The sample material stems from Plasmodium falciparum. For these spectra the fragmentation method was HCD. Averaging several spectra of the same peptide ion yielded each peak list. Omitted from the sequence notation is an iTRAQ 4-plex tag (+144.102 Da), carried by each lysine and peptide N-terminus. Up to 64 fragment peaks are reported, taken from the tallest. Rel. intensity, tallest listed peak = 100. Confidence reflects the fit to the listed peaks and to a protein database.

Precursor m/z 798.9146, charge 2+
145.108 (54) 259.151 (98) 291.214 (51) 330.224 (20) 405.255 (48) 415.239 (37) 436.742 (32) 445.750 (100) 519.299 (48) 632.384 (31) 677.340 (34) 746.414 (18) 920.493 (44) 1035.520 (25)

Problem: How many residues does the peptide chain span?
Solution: It has 12 residues.

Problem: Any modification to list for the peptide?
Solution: No reportable modification.

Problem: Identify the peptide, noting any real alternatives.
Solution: NVGFDSSNLNNK 99%

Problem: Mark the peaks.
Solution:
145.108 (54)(intact tag) 259.151 (98)(b1) 291.214 (51)(y1) 330.224 (20)(a2) 405.255 (48)(y2) 415.239 (37)(b3) 436.742 (32)(?) 445.750 (100)(?) 519.299 (48)(y3) 632.384 (31)(y4) 677.340 (34)(b5) 746.414 (18)(y5) 920.493 (44)(y7) 1035.520 (25)(y8)

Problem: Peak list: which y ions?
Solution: y1, y2, y3, y4, y5, y7 and y8.

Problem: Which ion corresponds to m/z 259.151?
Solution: Ion b1 is the peak at m/z 259.151: the first residue (N), charge 1+.

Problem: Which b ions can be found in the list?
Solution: b1, b3 and b5.